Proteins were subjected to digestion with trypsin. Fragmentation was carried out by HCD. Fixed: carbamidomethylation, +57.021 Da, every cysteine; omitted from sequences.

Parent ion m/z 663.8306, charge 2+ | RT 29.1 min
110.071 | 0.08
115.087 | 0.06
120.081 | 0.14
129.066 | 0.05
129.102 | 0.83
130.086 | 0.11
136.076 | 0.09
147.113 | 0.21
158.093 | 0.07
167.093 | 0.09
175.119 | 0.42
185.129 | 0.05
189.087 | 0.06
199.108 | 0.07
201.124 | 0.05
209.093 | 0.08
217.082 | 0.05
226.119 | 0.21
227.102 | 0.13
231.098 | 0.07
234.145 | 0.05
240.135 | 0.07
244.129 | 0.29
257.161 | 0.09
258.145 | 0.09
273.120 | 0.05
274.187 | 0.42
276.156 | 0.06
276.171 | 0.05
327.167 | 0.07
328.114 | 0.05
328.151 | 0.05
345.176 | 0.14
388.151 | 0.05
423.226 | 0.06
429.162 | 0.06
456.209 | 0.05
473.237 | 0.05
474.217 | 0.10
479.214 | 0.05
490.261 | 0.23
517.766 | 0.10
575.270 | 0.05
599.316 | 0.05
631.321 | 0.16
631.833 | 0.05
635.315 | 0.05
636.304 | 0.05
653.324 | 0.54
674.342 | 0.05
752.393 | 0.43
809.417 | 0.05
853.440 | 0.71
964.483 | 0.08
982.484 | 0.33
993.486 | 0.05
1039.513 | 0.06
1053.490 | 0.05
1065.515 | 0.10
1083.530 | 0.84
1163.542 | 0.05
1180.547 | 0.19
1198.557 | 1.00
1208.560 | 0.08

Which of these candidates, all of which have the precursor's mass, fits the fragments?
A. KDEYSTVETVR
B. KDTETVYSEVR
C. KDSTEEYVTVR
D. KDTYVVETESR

(B)
Count the b and y ions that match: 6 for A, 14 for B, 6 for C and 7 for D.

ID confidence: 99%
Fragment annotation:
m/z 136.076: immonium Y
m/z 158.093: y1-NH3
m/z 175.119: y1
m/z 189.087: internal DT-CO
m/z 201.124: internal TV
m/z 217.082: internal DT
m/z 226.119: b2-H2O
m/z 227.102: b2-NH3
m/z 231.098: internal TE
m/z 244.129: b2
m/z 257.161: y2-NH3
m/z 274.187: y2
m/z 327.167: y5++
m/z 328.151: b3-NH3
m/z 345.176: b3
m/z 456.209: b4-H2O
m/z 473.237: y4-NH3
m/z 474.217: b4
m/z 479.214: internal VYSE
m/z 490.261: y4
m/z 575.270: b5
m/z 635.315: y5-H2O
m/z 636.304: y5-NH3
m/z 653.324: y5
m/z 752.393: y6
m/z 853.440: y7
m/z 982.484: y8
m/z 1065.515: y9-H2O
m/z 1083.530: y9
m/z 1180.547: y10-H2O
m/z 1198.557: y10